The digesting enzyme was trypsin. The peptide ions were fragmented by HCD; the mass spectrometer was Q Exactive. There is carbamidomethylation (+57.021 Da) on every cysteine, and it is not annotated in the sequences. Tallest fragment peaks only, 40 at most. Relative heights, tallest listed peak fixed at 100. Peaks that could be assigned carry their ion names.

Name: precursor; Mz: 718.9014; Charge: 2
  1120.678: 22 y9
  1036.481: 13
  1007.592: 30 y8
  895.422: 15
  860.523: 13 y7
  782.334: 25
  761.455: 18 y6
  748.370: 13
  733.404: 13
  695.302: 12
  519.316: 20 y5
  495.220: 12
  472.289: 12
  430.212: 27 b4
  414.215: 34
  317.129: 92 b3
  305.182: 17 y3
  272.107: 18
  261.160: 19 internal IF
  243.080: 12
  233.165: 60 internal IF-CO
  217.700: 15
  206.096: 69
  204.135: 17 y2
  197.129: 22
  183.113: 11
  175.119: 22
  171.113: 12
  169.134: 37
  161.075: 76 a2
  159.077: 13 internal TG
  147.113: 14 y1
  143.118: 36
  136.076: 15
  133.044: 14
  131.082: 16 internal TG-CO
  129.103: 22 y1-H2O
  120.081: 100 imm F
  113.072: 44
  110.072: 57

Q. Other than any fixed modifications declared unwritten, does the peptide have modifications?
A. Reportable modification: yes; a diglycine remnant of ubiquitin on K7.

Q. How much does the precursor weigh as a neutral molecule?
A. 1435.788 Da, where the mass equals 2 times (m/z − 1.00728).

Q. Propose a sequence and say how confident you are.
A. GMQIFVK(gg)TLTGK (prob. 99%)

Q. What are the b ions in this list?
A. b3 and b4.